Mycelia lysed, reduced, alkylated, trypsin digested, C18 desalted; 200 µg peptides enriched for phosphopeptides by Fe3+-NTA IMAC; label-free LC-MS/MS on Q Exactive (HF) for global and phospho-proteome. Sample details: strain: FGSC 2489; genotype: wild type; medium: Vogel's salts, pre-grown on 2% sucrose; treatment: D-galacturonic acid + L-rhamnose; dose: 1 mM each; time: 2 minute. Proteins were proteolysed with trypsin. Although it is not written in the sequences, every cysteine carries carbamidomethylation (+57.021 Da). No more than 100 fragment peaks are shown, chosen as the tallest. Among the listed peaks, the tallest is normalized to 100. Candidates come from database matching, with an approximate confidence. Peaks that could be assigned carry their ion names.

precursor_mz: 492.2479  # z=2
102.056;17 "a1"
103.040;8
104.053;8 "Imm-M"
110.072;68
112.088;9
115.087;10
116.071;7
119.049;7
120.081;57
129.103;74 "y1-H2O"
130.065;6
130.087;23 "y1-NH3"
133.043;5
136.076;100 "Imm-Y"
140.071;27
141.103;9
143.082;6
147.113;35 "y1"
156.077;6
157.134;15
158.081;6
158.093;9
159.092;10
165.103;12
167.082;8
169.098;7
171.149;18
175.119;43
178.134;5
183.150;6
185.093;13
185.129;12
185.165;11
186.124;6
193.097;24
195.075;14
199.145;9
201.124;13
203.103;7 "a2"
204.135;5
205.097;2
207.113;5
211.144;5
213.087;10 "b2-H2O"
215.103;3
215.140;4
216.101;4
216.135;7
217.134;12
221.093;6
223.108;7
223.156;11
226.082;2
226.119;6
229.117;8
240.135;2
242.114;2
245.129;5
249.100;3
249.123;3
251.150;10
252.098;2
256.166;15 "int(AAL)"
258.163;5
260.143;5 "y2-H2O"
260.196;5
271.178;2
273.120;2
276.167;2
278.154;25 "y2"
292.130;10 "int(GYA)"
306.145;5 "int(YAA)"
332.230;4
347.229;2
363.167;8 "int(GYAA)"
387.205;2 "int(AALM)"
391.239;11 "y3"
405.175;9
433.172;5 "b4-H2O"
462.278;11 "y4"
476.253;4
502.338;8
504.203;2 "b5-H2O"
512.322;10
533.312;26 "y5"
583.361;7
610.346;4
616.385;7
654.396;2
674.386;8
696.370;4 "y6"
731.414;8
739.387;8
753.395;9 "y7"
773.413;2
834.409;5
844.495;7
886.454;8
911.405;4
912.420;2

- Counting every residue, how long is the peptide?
  The peptide has 9 residues.

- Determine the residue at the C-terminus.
  Residue: lysine (K).

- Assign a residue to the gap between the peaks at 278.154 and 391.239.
  Here the gap is 113.085, a match for leucine or isoleucine (L/I) with its residue mass of 113.084.

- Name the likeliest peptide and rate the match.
  ETGYAALMK (firm)

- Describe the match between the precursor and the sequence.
  The calculated value is m/z 492.2470, and the resulting error is +1.9 ppm.

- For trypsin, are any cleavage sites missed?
  No, none.

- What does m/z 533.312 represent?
  The ion y5 gives the peak at m/z 533.312; it corresponds to the last 5 residues (AALMK), charge 1+.